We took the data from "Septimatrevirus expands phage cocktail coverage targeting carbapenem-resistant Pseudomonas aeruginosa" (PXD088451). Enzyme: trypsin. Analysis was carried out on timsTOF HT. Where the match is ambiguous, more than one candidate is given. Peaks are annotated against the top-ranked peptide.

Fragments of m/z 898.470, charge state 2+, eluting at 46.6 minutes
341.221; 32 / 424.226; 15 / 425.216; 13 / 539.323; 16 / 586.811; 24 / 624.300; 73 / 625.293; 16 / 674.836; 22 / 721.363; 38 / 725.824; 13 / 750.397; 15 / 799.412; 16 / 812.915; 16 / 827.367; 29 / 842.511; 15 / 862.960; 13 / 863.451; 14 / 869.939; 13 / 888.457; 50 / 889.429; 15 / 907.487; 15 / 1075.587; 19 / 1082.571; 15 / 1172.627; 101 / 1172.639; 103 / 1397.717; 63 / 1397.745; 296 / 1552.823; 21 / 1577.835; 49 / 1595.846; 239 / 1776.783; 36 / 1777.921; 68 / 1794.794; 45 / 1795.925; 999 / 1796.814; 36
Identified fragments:
- 341.221: y3
- 539.323: y5
- 907.487: y9
- 1075.587: y11
- 1172.627: y12
- 586.811: y12 2+
- 1397.745: y14
- 1595.846: y16
- 862.960: y17 2+
- 624.300: b6
- 721.363: b7
- 889.429: b9
- 1577.835: y16-H2O
- 1795.925: precursor
Leading candidate: AEPTPQPPAAAPEPTPPK - fairly confident, 90%
Theoretical neutral mass: 1794.9152 Da; Bonds covered: 8 of 17; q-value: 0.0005; Measured neutral mass: 1794.925 Da; Stretches of unproven order: P3-T4, P5-Q6, P8-A9, A10-E13, P14-T15, P16-K18